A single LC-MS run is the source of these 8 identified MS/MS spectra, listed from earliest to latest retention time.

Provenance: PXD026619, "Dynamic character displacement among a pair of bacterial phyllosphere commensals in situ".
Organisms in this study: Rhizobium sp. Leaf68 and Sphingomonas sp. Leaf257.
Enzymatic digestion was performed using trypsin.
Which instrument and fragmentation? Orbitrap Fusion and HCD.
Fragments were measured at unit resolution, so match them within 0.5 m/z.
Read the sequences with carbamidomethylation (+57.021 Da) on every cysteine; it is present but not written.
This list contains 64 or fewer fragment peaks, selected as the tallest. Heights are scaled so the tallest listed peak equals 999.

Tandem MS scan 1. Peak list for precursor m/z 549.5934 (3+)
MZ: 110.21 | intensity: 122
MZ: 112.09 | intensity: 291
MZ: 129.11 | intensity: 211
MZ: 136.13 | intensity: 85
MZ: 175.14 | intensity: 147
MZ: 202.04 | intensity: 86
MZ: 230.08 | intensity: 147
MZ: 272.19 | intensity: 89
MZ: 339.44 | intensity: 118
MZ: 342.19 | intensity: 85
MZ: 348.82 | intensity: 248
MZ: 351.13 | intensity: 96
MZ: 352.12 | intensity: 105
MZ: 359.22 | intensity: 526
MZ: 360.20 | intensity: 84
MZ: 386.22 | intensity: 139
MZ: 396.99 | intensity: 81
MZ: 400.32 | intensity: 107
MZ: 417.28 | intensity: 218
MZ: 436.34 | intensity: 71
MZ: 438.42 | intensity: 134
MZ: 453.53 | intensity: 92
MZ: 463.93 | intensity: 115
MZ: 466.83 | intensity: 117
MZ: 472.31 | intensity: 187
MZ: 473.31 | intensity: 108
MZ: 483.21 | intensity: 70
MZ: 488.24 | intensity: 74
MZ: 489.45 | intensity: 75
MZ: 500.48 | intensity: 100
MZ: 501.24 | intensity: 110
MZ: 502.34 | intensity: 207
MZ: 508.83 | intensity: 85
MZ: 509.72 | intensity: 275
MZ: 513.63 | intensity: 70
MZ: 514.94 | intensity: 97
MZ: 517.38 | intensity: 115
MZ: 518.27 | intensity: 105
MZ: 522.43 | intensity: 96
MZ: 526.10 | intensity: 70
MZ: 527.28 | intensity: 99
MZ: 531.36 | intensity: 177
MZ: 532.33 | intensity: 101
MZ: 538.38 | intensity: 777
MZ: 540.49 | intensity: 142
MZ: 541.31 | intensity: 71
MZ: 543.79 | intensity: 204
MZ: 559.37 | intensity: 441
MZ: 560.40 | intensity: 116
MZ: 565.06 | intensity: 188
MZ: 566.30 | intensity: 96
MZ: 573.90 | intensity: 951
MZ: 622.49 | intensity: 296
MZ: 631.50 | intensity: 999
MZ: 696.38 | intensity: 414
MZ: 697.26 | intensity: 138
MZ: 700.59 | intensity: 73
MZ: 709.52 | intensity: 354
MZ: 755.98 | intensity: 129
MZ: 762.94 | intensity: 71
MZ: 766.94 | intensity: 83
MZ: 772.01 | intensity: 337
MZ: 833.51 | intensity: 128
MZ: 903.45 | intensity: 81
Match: NDRDAGGQHHSIPSR
Est. probability: 0.90
Competing matches: nothing close
Formula: C65H103N27O24
Peak identities: immonium H (110.21), y1 (175.14), a2 (202.04), b2 (230.08), y3-NH3 (342.19), y6++ (348.82), y3 (359.22), y3 iso1 (360.20), b3 (386.22), y7++ (417.28), y4 (472.31), b4-H2O (483.21), b4 (501.24), y9++ (509.72), y10++ (538.38), precursor-H2O+++ (543.79), y5 (559.37), y5 iso1 (560.40), y11++ (573.90), y12++ (631.50), y6 (696.38), y6 iso1 (697.26), y13-H2O++ (700.59), y13++ (709.52), y14++ (766.94), y7 (833.51)

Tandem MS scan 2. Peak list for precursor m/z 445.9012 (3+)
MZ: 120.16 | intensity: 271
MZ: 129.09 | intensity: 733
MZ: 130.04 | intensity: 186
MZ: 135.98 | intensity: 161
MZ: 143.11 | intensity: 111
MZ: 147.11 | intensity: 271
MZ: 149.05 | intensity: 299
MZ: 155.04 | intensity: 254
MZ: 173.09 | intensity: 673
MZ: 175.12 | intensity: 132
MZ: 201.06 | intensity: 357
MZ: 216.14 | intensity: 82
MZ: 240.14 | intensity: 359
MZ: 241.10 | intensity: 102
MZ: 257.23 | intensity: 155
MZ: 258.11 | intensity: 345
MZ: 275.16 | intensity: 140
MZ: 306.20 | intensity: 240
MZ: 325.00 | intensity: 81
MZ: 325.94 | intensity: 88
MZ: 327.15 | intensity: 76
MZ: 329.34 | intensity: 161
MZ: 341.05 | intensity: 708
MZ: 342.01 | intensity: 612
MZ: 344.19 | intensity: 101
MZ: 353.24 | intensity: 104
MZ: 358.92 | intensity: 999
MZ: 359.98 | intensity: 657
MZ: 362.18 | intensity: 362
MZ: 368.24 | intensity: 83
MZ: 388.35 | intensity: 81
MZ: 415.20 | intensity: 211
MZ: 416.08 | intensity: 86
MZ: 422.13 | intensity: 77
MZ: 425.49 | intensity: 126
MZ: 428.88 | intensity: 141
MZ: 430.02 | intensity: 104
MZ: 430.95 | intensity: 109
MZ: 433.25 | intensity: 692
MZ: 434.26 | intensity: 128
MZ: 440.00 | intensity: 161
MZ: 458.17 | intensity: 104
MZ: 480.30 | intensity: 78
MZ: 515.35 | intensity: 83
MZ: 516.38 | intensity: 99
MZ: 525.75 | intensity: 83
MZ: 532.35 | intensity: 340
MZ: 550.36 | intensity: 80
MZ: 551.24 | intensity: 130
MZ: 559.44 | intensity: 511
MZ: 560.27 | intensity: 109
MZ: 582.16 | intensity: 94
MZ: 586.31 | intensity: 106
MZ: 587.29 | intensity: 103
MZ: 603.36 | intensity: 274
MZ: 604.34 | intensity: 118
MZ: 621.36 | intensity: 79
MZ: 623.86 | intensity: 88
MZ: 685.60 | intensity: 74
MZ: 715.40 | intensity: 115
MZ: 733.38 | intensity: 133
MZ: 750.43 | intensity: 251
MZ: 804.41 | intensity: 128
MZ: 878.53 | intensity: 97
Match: AEQEKFAVASQK
Est. probability: 0.99
Competing matches: nothing close
Formula: C58H94N16O20
Peak identities: immonium F (120.16), y1-H2O (129.09), y1 (147.11), a2 (173.09), b2 (201.06), y2-NH3 (258.11), y2 (275.16), y3-H2O (344.19), y3 (362.18), y4-H2O (415.20), y11+++ (422.13), y4 (433.25), y4 iso1 (434.26), b4 (458.17), y5 (532.35), b5 (586.31), y6 (603.36), y6 iso1 (604.34), b6 (733.38), y7 (750.43), b7 (804.41), y8 (878.53)

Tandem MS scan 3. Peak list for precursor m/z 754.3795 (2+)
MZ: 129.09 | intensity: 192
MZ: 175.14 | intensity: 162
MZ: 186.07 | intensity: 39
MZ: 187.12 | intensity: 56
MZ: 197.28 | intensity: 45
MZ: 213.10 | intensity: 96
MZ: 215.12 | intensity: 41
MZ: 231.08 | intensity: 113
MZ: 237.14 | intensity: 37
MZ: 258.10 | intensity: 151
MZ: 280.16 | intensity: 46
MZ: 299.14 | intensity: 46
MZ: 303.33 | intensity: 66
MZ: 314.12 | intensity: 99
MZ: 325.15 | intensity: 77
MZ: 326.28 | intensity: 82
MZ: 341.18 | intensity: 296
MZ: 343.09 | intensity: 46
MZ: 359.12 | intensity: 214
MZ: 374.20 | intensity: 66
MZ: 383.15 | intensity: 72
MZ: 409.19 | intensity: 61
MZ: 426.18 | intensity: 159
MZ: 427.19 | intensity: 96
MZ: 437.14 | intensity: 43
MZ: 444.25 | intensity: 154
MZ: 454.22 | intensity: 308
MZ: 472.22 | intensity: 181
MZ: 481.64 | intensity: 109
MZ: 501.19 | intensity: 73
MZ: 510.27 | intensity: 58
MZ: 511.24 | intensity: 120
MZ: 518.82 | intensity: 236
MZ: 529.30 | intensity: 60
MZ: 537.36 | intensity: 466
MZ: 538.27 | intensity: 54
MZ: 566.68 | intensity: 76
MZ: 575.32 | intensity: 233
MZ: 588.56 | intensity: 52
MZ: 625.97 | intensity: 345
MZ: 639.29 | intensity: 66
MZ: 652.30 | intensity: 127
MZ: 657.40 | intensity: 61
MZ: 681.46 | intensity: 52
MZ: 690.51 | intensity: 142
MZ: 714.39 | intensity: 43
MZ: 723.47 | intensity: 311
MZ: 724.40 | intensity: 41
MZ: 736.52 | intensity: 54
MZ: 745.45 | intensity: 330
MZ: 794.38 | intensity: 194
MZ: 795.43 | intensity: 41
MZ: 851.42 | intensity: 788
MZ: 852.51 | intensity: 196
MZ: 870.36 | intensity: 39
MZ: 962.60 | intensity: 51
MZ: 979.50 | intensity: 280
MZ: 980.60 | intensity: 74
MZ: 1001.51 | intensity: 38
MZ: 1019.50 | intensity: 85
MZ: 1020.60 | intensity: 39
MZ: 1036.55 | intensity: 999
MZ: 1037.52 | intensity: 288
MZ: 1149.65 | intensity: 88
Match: GAETLGQGAADYAKR
Est. probability: 0.99
Competing matches: nothing close
Formula: C63H102N20O23
Peak identities: b2 (129.09), y1 (175.14), b3 (258.10), y2 (303.33), b4-H2O (341.18), b4 (359.12), y3 (374.20), y8++ (426.18), a5 (444.25), b5-H2O (454.22), b5 (472.22), a6 (501.19), b6-H2O (511.24), y10++ (518.82), b6 (529.30), y4 (537.36), y4 iso1 (538.27), y11++ (575.32), y12++ (625.97), b7-H2O (639.29), y5 (652.30), b7 (657.40), y13++ (690.51), b8 (714.39), y6 (723.47), y6 iso1 (724.40), precursor-H2O++ (745.45), y7 (794.38), y7 iso1 (795.43), y8 (851.42), y8 iso1 (852.51), y9 (979.50), y9 iso1 (980.60), y10-NH3 (1019.50), y10-NH3 iso1 (1020.60), y10 (1036.55), y10 iso1 (1037.52), y11 (1149.65)

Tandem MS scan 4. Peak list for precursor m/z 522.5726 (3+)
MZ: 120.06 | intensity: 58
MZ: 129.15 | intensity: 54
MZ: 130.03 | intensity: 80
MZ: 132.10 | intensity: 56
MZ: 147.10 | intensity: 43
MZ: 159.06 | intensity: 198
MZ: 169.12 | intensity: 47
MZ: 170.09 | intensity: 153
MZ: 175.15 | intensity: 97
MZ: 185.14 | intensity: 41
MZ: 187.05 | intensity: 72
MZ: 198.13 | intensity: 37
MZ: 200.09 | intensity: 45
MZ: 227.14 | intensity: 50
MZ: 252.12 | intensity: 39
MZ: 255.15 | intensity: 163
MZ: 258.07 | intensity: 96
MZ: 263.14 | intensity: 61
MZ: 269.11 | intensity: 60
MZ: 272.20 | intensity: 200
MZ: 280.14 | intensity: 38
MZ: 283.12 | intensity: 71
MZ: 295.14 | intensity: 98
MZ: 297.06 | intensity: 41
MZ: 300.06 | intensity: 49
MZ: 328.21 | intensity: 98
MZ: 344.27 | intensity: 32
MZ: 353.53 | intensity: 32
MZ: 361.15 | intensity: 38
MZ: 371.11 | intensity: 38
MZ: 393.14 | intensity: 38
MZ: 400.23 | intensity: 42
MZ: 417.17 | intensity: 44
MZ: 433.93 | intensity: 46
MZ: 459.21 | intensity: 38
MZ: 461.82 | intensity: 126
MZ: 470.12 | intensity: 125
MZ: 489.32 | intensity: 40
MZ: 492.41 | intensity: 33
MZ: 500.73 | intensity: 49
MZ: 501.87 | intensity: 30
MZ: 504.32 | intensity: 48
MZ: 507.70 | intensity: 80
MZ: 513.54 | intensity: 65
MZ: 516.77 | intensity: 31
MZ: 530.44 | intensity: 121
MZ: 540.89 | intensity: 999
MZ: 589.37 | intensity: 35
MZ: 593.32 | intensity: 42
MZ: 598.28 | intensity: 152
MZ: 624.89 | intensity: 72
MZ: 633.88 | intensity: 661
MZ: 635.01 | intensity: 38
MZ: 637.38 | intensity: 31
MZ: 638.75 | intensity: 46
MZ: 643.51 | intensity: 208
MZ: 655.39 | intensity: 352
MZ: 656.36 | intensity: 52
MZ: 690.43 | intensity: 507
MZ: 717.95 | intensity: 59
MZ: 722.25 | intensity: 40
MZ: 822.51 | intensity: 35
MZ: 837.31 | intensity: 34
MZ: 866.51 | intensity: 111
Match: WLADSRDEMTGER
Est. probability: 0.99
Competing matches: nothing close
Formula: C64H100N20O24S
Peak identities: immonium W (159.06), y1 (175.15), a2 (272.20), b2 (300.06), y3 (361.15), b3 (371.11), y9++ (540.89), y5 (593.32), y10++ (598.28), y11++ (633.88), y12++ (690.43), y6 (722.25), y7 (837.31)

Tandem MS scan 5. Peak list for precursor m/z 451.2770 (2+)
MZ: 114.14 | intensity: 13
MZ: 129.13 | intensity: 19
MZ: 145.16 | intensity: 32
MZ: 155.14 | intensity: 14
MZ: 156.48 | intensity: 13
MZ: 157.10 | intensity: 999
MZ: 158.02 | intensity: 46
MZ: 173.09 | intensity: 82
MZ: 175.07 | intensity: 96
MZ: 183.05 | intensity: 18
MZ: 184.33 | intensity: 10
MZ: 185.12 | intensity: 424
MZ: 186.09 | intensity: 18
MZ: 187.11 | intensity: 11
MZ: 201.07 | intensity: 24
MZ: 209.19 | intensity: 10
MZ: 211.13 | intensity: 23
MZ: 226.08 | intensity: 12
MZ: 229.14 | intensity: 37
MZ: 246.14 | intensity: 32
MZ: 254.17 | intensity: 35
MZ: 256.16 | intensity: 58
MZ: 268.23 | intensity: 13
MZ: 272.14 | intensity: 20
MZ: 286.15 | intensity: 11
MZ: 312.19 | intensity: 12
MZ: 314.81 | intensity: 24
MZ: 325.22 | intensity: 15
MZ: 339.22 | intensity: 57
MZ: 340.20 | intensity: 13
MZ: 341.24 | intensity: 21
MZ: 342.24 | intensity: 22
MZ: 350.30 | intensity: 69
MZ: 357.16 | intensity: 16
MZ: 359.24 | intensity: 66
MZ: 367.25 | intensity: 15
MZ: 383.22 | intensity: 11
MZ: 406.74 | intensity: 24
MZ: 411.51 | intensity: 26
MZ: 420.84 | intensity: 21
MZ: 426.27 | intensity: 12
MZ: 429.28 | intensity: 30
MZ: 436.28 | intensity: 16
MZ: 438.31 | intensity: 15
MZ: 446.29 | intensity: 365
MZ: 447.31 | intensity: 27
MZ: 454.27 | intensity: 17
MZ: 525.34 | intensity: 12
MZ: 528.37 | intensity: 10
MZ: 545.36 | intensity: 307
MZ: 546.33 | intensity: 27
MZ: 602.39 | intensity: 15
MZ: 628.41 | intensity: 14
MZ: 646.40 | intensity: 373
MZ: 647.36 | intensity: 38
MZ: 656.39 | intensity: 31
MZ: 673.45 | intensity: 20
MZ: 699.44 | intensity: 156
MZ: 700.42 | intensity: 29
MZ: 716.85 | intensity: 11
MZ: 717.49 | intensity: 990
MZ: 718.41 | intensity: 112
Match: AIATVSLAR
Est. probability: 0.99
Competing matches: nothing close
Formula: C39H72N12O12
Peak identities: a2 (157.10), y1 (175.07), b2 (185.12), y2-NH3 (229.14), y2 (246.14), b3 (256.16), b4-H2O (339.22), y3-H2O (341.24), y3-NH3 (342.24), y3 (359.24), y4-NH3 (429.28), y4 (446.29), y4 iso1 (447.31), y5 (545.36), y5 iso1 (546.33), y6 (646.40), y6 iso1 (647.36), b7 (656.39), y7-H2O or a8 (699.44), y7 (717.49), y7 iso1 (718.41)

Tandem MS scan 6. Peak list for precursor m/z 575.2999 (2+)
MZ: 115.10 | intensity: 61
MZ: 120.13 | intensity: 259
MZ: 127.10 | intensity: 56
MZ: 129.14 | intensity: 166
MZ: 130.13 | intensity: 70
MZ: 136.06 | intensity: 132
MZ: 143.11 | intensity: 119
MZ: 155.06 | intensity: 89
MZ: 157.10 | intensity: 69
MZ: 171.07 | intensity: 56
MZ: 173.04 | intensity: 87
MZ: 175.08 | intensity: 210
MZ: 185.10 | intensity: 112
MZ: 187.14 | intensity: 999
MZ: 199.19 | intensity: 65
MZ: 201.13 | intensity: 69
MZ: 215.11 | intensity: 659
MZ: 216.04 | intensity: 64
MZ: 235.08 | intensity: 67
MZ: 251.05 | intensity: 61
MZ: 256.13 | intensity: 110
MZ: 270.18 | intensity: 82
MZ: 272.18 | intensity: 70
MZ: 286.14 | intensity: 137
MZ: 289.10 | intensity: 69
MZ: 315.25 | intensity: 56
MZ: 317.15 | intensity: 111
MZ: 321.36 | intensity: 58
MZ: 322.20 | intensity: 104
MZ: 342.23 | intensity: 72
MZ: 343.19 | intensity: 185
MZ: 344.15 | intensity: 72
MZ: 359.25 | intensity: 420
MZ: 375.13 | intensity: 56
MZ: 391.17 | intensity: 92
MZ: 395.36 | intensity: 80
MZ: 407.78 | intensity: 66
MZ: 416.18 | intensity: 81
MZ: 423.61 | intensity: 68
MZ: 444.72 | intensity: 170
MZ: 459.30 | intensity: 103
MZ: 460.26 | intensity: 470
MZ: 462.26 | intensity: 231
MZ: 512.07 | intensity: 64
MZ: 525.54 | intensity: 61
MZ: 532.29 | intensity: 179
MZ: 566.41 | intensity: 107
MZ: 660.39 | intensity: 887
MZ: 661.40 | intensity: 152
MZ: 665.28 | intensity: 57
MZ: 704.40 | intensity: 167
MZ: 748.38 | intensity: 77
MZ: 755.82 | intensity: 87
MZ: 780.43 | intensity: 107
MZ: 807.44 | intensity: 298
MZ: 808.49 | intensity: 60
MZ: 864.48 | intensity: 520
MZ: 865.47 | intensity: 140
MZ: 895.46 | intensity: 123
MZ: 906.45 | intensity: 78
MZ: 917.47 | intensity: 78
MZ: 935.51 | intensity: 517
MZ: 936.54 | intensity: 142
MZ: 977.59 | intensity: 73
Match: DVAGFSLTPSR
Est. probability: 0.99
Competing matches: nothing close
Formula: C50H80N14O17
Peak identities: immonium F (120.13), y1-H2O (157.10), y1 (175.08), a2 (187.14), b2 (215.11), b3 (286.14), a4 (315.25), y3-NH3 (342.23), b4 (343.19), y3 (359.25), y9-H2O++ (459.30), y4 (460.26), a5 (462.26), precursor-H2O++ (566.41), y6 (660.39), y6 iso1 (661.40), y7 (807.44), y7 iso1 (808.49), y8 (864.48), y8 iso1 (865.47), y9-H2O (917.47), y9 (935.51), y9 iso1 (936.54)

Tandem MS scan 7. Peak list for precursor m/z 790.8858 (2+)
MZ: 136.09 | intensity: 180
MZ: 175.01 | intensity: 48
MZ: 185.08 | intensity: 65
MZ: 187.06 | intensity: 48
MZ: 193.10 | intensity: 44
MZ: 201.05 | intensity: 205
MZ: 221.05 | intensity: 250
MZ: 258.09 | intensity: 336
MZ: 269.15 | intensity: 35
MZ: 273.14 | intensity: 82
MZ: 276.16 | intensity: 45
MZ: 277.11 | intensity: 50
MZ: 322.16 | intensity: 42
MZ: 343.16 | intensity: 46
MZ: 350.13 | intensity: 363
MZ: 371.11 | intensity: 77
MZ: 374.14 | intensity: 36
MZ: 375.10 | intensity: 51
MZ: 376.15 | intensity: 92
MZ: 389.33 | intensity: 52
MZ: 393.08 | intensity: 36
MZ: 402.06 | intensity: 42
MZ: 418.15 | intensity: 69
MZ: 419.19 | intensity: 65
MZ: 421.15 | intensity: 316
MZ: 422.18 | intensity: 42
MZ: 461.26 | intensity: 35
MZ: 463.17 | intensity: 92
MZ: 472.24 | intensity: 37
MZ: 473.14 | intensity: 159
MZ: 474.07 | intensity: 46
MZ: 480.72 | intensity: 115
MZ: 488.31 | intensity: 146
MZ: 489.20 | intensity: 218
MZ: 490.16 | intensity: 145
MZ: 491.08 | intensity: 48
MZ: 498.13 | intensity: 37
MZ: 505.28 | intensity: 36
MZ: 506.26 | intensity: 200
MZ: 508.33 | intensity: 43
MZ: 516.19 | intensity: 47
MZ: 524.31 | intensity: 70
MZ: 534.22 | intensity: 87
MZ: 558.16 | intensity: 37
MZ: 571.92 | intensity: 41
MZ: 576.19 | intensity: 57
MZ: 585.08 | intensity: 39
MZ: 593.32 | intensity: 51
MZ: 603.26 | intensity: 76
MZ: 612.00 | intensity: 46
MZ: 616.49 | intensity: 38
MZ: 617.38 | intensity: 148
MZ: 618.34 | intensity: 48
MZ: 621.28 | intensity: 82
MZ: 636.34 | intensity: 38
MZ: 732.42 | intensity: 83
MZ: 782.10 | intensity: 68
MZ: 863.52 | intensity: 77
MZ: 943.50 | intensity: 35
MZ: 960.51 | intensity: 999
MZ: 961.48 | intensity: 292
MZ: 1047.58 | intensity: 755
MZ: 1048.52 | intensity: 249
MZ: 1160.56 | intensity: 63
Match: YGEALSPMDEVLTR
Est. probability: 0.99
Competing matches: nothing close
Formula: C68H109N17O24S
Peak identities: y1 (175.01), a2 (193.10), b2 (221.05), y2-H2O (258.09), y2 (276.16), a3 (322.16), b3 (350.13), y3 (389.33), a4 (393.08), b4 (421.15), b4 iso1 (422.18), y8++ (480.72), y4 (488.31), a5 (506.26), b5-H2O (516.19), y9++ (524.31), b5 (534.22), a6 (593.32), b6-H2O (603.26), y11++ (616.49), y5 (617.38), y5 iso1 (618.34), b6 (621.28), y6 (732.42), y7 (863.52), y8-NH3 (943.50), y8 (960.51), y8 iso1 (961.48), y9 (1047.58), y9 iso1 (1048.52), y10 (1160.56)

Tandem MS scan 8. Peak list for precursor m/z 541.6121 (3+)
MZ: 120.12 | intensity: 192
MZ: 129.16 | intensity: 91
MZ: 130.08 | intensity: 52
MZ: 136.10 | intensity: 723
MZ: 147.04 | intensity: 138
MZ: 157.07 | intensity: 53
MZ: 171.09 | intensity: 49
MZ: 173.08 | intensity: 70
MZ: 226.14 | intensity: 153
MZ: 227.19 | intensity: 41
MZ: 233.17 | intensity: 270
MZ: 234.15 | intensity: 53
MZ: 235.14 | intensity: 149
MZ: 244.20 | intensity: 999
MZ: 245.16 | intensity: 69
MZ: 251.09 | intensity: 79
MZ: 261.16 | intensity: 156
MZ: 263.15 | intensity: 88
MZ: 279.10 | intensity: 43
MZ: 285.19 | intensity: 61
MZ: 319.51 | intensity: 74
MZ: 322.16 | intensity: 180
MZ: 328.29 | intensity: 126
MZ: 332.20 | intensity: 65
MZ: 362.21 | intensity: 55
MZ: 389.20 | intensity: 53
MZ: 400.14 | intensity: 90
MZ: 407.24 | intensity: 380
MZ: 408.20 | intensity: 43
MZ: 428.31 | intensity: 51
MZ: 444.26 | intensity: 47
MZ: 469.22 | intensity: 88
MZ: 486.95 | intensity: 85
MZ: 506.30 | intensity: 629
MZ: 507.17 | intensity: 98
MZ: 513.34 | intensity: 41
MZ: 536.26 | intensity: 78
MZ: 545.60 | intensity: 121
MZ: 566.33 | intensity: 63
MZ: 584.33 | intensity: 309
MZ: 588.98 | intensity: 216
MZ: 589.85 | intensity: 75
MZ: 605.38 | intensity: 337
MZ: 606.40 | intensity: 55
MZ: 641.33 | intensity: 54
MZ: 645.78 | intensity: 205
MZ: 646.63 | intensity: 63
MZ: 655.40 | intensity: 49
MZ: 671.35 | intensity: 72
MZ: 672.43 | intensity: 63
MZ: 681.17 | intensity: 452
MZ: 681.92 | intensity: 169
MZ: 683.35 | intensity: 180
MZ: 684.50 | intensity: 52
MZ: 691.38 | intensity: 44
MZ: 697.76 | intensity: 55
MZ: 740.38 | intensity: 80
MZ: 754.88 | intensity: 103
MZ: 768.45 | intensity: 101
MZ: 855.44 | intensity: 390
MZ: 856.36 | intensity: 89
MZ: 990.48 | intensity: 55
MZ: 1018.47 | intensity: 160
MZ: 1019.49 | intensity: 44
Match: ALHFDVGDYVVYPK
Est. probability: 0.99
Competing matches: nothing close
Formula: C78H111N17O21
Peak identities: immonium F (120.12), y1-H2O (129.16), immonium Y (136.10), y1 (147.04), a2 (157.07), y2-H2O (226.14), b4++ (235.14), y2 (244.20), b3 (322.16), y3-H2O (389.20), y3 (407.24), y3 iso1 (408.20), b8++ (428.31), b4 (469.22), y4 (506.30), y4 iso1 (507.17), b5-H2O (566.33), b5 (584.33), y5 (605.38), y5 iso1 (606.40), a6 (655.40), b6 (683.35), b6 iso1 (684.50), b7 (740.38), y6 (768.45), b8 (855.44), b8 iso1 (856.36), b9 (1018.47), b9 iso1 (1019.49)